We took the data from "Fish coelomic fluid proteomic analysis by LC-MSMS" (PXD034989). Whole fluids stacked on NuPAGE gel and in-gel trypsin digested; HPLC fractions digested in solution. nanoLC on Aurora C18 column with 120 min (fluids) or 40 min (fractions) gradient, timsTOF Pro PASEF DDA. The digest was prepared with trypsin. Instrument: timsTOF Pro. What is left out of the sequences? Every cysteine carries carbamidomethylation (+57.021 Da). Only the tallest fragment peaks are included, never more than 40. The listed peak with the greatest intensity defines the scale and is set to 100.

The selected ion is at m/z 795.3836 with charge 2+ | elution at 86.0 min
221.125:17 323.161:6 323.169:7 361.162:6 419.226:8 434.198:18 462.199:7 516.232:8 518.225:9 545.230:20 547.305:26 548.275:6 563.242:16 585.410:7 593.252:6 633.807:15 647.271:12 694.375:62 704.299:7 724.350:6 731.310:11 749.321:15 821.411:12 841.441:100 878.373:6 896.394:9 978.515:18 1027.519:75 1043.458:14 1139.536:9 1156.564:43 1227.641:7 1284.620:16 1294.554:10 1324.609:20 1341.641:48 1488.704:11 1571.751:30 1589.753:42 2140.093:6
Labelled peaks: 547.305 (y5+) | 694.375 (y6+ +F) | 841.441 (y7+ +F) | 1027.519 (y8+ +W) | 1156.564 (y9+ +E) | 1284.620 (y10+ +Q) | 1341.641 (y11+ +G) | 1488.704 (y12+ +F) | 434.198 (b4+) | 563.242 (b5+ +E) | 749.321 (b6+ +W) | 896.394 (b7+ +F) | 1043.458 (b8+ +F) | 1139.536 (y9-NH3+) | 633.807 (y10-H2O++) | 545.230 (b5-H2O+) | 731.310 (b6-H2O+) | 878.373 (b7-H2O+) | 221.125 (a2+) | 1589.753 (precursor+) | 462.199 (internal FGQE)
Proposed peptide: TFGQEWFFADITK
Reliability: near certain, 99%
Chemical formula: C77H104N16O21
Monoisotopic mass: 1588.7562 Da
Precursor error: -2.2 ppm
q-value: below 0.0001
Protein match: Vitellogenin 3, phosvitinless (vtg3, A0A8D0AVN1)
Protein positions: 733-745
Neutral mass: 1588.753 Da